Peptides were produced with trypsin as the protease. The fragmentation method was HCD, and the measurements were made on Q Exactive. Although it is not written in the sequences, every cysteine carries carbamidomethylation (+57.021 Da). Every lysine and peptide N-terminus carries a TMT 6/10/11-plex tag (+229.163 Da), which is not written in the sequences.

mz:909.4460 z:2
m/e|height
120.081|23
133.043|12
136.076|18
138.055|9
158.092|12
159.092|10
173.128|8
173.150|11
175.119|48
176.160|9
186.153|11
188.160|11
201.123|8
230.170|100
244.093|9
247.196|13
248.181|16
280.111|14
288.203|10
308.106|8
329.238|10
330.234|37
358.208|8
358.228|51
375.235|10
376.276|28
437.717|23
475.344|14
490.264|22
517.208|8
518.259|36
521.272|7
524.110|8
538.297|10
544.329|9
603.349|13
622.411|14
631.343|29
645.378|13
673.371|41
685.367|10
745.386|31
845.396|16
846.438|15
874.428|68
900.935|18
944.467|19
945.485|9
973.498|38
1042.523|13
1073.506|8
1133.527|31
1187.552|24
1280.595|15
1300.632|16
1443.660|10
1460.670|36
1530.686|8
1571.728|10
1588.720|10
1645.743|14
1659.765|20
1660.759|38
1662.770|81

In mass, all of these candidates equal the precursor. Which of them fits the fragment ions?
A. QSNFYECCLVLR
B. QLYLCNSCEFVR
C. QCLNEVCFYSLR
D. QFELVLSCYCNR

It is C, QCLNEVCFYSLR. Matched b and y ions: 5 for A, 3 for B, 21 for C and 3 for D.

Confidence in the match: firm
Labelled peaks:
120.08 → Imm-F
133.04 → Imm-C(cam)
136.08 → Imm-Y
158.09 → y1-NH3
173.13 → internal-SL-CO
175.12 → y1
201.12 → internal-SL
230.17 → tag ion
244.09 → internal-NE
280.11 → internal-CF-CO
288.20 → y2
308.11 → internal-CF
330.23 → a1
358.21 → y3-NH3
358.23 → b1
375.24 → y3
490.26 → a2
517.21 → internal-CLNE
518.26 → b2
521.27 → y4-NH3
538.30 → y4
603.35 → a3
631.34 → b3
685.37 → y5
745.39 → b4
845.40 → y6
846.44 → a5
874.43 → b5
900.94 → p-NH3++
944.47 → y7
973.50 → b6
1073.51 → y8
1133.53 → b7
1187.55 → y9
1280.60 → b8
1300.63 → y10
1443.66 → b9
1460.67 → y11
1530.69 → b10